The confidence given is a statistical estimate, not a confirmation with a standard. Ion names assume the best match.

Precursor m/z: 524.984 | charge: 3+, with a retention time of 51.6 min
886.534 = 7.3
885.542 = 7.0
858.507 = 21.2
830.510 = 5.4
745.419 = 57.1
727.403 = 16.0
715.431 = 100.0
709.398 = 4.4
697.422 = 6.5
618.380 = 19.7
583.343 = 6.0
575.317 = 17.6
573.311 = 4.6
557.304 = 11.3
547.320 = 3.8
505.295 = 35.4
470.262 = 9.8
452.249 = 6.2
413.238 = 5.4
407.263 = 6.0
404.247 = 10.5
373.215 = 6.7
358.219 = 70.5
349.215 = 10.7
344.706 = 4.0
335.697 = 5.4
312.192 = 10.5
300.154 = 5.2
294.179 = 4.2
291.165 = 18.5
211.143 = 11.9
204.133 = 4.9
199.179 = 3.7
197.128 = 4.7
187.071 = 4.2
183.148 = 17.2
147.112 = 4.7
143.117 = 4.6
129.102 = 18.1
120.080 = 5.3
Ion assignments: y1 +K (147.11); y2 +G (204.13); y3 +S (291.17); y4 +I (404.25); y5 +T (505.30); y6 +L (618.38); y7 +P (715.43); y7^2+ (358.22); y9 +GL (885.54); b5 (575.32); b6^2+ +L (344.71); b7 +G (745.42); b7^2+ (373.22); b8 +L (858.51); y1-18 (129.10); y7-18 (697.42); y7-18^2+ (349.22); b5-18 (557.30); b6-18^2+ (335.70); b7-18 (727.40); a5 (547.32); a8 (830.51); LP-28 internal (183.15); LP internal (211.14); PLT-18 internal (294.18); PTT internal (300.15); PLT internal (312.19); PTTL internal (413.24); PTTLGL internal (583.34); imm F (120.08)
Best candidate: KFPTTLGLPLTISGK
Posterior probability: 0.99
Close rivals: none in contention
PTMs: none | Chemical formula: C74H125N17O20 | Calculated monoisotopic mass: 1571.9287 Da | Matched intensity: 90% | Order not fixed by the main ion series: K1-T5

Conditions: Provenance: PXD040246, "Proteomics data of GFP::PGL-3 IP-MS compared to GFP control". In terms of species, the sample is from Caenorhabditis elegans. Experimental condition: material: embryos; treatment: heat stress (26 °C); extract: GFP-Trap immunoprecipitation. Enzyme used for proteolysis: trypsin. The mass spectrometer used was Orbitrap Exploris 480, with HCD as the fragmentation method.